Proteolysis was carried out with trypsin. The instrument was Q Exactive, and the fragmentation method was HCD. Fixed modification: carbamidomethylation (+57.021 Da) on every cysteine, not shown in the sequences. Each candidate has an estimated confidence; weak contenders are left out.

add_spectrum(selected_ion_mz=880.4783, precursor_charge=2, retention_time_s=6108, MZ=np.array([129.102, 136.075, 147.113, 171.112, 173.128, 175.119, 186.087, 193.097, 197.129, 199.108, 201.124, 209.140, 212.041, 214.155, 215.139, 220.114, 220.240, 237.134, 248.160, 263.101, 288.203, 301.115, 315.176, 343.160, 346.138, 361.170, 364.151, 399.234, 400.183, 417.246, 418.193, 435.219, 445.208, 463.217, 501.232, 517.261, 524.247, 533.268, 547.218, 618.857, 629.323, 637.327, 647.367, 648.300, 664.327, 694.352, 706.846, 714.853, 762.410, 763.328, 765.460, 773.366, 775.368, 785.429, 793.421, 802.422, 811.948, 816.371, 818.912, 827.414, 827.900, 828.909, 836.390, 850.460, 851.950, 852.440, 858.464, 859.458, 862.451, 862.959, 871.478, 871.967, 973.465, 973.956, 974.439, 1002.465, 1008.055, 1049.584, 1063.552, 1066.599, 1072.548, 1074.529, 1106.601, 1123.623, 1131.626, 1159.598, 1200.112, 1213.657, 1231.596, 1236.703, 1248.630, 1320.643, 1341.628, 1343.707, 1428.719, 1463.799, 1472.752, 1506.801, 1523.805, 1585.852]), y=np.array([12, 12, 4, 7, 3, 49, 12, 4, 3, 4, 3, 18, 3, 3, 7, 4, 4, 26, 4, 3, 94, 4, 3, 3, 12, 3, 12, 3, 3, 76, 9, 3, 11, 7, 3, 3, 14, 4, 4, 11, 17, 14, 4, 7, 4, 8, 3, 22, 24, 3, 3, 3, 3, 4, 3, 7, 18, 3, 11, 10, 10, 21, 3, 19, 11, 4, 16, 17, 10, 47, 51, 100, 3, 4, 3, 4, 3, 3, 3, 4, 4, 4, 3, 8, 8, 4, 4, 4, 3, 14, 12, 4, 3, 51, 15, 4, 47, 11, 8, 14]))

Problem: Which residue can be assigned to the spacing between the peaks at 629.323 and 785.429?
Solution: The two peaks differ by 156.106; this matches arginine (R), residue mass 156.101.

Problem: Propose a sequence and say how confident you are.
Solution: HVGTEIGPIARPDEIR [high, 99%]

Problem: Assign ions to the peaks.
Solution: 171.112 [internal-IG]; 175.119 [y1]; 209.140 [a2]; 237.134 [b2]; 288.203 [y2]; 399.234 [y3-H2O]; 417.246 [y3]; 524.247 [b5]; 618.857 [y11++]; 629.323 [y5]; 637.327 [b6]; 694.352 [b7]; 762.410 [y14++]; 785.429 [y6]; 793.421 [b15++]; 811.948 [y15++]; 871.478 [p-H2O++]; 871.967 [p-NH3++]; 1066.599 [y9]; 1106.601 [y10-NH3]; 1123.623 [y10]; 1131.626 [b11]; 1236.703 [y11]; 1343.707 [b13]; 1472.752 [b14]; 1506.801 [y14-NH3]; 1523.805 [y14]

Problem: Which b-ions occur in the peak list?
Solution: b2, b5, b6, b7, b11, b13, b14 and b15.

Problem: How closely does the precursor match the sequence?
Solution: Computed m/z 880.4761, giving +2.5 ppm error.